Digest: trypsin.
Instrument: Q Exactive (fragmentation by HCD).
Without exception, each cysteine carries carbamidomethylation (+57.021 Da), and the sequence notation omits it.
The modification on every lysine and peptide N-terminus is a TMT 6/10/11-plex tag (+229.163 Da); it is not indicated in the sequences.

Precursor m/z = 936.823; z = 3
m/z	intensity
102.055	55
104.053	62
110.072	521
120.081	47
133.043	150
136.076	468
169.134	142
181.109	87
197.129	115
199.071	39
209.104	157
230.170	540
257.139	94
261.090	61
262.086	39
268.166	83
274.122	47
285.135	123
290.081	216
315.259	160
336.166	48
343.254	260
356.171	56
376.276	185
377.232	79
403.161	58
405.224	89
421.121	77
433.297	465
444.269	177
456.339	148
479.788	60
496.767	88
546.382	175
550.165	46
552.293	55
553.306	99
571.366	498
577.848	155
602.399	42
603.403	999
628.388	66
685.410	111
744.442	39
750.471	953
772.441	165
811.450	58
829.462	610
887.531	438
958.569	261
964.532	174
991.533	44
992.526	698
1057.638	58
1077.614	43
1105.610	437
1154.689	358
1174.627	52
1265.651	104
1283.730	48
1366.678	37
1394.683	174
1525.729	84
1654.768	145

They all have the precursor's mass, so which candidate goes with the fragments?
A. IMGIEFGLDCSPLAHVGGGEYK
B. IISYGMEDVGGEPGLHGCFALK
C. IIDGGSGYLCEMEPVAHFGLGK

C, sequence IIDGGSGYLCEMEPVAHFGLGK.

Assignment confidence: confident, 99%
Fragment annotation: y4 603.403, y5 750.471, b8 992.526, b7 829.462, cleaved tag 230.170, immonium H 110.072, b3 571.366, immonium Y 136.076, y2 433.297, y6 887.531, b9 1105.610, y9 1154.689, y7 958.569, b1 343.254, int CE 290.081, y1 376.276, y6++ 444.269, y3 546.382, a8 964.532, b11 1394.683, b6 772.441, a1 315.259, int AH 209.104, y9++ 577.848, immonium C(cam) 133.043, b2 456.339, b13 1654.768, int PV-CO 169.134, int HF 285.135, int PV 197.129, b5 685.410, b10 1265.651, int HF-CO 257.139, int PVAH 405.224, int AH-CO 181.109, b12 1525.729, int PVA 268.166, int CEM 421.121, b4 628.388, immonium M 104.053, int EM 261.090, y7++ 479.788, y8 1057.638, b7-H2O 811.450, int AHF 356.171, int PVAHF 552.293, immonium E 102.055, y10 1283.730, immonium F 120.081, int LC 274.122, int CEME 550.165, a9 1077.614, a6 744.442, int CE-CO 262.086